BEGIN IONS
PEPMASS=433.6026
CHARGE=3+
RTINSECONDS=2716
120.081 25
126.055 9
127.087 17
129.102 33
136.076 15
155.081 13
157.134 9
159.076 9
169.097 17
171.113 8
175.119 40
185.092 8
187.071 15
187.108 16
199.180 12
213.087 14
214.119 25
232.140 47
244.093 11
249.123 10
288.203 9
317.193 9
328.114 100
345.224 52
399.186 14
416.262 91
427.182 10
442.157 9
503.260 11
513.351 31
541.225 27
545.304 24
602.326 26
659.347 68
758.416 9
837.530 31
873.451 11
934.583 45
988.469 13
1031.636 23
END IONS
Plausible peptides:
1. LGPPPPGGLPIKR, confident
Monoisotopic mass: 1297.7870 Da
Intensity explained: 18%
Bonds covered: 6 of 12
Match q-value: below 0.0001
Protein: CRACD like (Cracdl, A0A8I6AQQ3)
Position in protein: 161-173
Identified fragments: b2+ = 171.11, y1+ = 175.12, y4+ = 513.35, y8+ = 837.53, y9+ = 934.58, y10+ = 1031.64
Probable second peptide in the scan: VNPDDVGGEALGR (3+), giving b2+ = 214.12, y2+ = 232.14, y3+ = 345.22, y4+ = 416.26, b5+ = 541.23, y5+ = 545.30, y6+ = 602.33, y7+ = 659.35, y8+ = 758.42, y10+ = 988.47

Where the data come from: This one is from Rattus norvegicus. Conditions of this sample: strain: Brown Norway; material: visual cortex; treatment: orchiectomy. Enzyme: trypsin. The peptides were measured on Orbitrap Exploris 480.